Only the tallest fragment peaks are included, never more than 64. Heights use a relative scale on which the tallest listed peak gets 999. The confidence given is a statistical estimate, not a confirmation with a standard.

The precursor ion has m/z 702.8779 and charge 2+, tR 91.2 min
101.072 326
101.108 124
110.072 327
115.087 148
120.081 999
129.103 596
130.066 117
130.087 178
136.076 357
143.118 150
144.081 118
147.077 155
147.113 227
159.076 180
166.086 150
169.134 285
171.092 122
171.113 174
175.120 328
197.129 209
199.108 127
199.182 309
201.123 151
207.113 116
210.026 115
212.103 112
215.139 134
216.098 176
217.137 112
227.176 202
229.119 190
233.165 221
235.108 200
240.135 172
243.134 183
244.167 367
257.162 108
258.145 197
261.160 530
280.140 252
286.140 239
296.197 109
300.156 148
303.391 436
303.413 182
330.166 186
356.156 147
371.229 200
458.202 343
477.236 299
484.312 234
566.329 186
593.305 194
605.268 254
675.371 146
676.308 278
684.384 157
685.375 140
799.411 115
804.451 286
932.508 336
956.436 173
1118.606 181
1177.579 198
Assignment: SAQSVQSSVAEALK
Chance of being right: 70%
Other contenders: something else, probability 30%
Neutral mass: 1403.741 Da
Assignments:
101.072: immonium Q
101.108: immonium K
129.103: y1-H2O
130.087: y1-NH3
147.113: y1
159.076: b2
356.156: b4-H2O
804.451: y8
932.508: y9
1118.606: y11

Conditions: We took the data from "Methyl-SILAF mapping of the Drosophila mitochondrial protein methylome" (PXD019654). Sampled organism(s): Drosophila melanogaster. The sample was digested using trypsin. MS/MS fragmentation: HCD.